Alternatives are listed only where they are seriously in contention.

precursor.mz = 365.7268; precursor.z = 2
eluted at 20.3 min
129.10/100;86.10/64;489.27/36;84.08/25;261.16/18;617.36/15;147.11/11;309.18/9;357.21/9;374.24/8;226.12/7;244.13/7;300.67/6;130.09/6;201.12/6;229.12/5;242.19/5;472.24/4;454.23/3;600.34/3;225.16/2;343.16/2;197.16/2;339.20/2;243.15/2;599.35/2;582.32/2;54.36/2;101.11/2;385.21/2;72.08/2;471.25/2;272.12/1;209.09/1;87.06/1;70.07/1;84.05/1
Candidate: LKN[Deamidated]IGGK
Confidence in the match: more likely than not
Other possibilities: -
Labelled peaks:
129.10: y1-H2O
86.10: imm. L/I
489.27: y5
84.08: imm. K-NH3
261.16: y3
617.36: y6
147.11: y1
309.18: y6²⁺
357.21: b3
374.24: y4
244.13: y3-NH3
300.67: y6-NH3²⁺
130.09: y1-NH3
201.12: N[Deamidated]I-CO internal
229.12: N[Deamidated]I internal
242.19: b2
472.24: y5-NH3
600.34: y6-NH3
225.16: b2-NH3
343.16: N[Deamidated]IGG internal
339.20: b3-H2O
243.15: y3-H2O
101.11: imm. K

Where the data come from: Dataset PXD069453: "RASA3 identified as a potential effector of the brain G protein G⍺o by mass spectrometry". The sample comes from Mus musculus. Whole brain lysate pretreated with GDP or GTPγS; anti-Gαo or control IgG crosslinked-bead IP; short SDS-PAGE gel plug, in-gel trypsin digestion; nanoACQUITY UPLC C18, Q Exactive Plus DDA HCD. Conditions of this sample: material: whole brain lysate immunoprecipitate; treatment: anti-Gαo IP, GTPγS; dose: 100 µM nucleotide; extract: gel plug in-gel tryptic digest. The enzyme used for digestion was trypsin. Acquisition: HCD on Q Exactive Plus.